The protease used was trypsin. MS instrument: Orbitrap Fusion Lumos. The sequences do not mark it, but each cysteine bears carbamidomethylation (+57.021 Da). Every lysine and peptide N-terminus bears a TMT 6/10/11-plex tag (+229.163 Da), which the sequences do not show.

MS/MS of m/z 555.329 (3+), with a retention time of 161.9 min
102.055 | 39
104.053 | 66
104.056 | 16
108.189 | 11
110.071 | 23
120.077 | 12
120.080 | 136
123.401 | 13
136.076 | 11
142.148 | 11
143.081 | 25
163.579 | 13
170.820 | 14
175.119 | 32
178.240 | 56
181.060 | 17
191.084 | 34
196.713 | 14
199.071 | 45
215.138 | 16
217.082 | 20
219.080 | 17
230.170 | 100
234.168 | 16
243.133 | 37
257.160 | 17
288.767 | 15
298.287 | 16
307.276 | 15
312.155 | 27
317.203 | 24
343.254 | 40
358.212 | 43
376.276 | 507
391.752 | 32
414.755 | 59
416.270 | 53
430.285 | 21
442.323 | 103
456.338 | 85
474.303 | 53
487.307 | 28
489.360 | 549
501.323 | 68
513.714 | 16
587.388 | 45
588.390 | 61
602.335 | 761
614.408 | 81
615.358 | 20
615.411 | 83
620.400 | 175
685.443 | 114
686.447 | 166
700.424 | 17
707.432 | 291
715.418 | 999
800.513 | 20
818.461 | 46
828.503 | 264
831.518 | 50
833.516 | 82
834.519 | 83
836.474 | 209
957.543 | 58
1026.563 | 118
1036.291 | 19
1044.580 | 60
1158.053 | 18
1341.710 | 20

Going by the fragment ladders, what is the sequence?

In neutral form, the 3+ precursor at m/z 555.329 has a mass of 1662.965 Da.

The y series is read from the C-terminus and starts from water plus a proton (19.018):
y1 376.276: +357.258 = K(+229.16)
y2 489.360: +113.084 = L/I
y3 620.400: +131.040 = M
y4 707.432: +87.032 = S
y5 836.474: +129.042 = E
Intact peptide (MH+) less the final y ion: 827.50 = an unresolved gap

b ions: N-terminus first, starting mass one proton (1.007):
b1 317.203: +316.196 = S with the terminal +229.16
b2 416.270: +99.067 = V
b3 487.307: +71.037 = A
b4 602.335: +115.028 = D
b5 715.418: +113.083 = L/I
b6 828.503: +113.085 = L/I
b7 957.543: +129.040 = E
b8 1044.580: +87.037 = S
Spacing between the final b ion and MH+ minus water: 601.38 = an unresolved gap

With a calculated mass of 1662.963 Da, SVADLIESMLK is the matched peptide. The masses do not tell L from I, so that choice is not read from the ladders.

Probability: 99%
What each peak is: y1 = 376.28 | y2 = 489.36 | y3 = 620.40 | y4 = 707.43 | y5 = 836.47 | b1 = 317.20 | b2 = 416.27 | b3 = 487.31 | b4 = 602.34 | b5 = 715.42 | b6 = 828.50 | b7 = 957.54 | b8 = 1044.58 | y5-18 = 818.46 | b8-18 = 1026.56 | a6 = 800.51 | int(SM-28) = 191.08 | int(ES-18) = 199.07 | int(IE-28) = 215.14 | int(ES) = 217.08 | int(SM) = 219.08 | int(IE) = 243.13 | E immonium = 102.06 | M immonium = 104.05 | tag ion = 230.17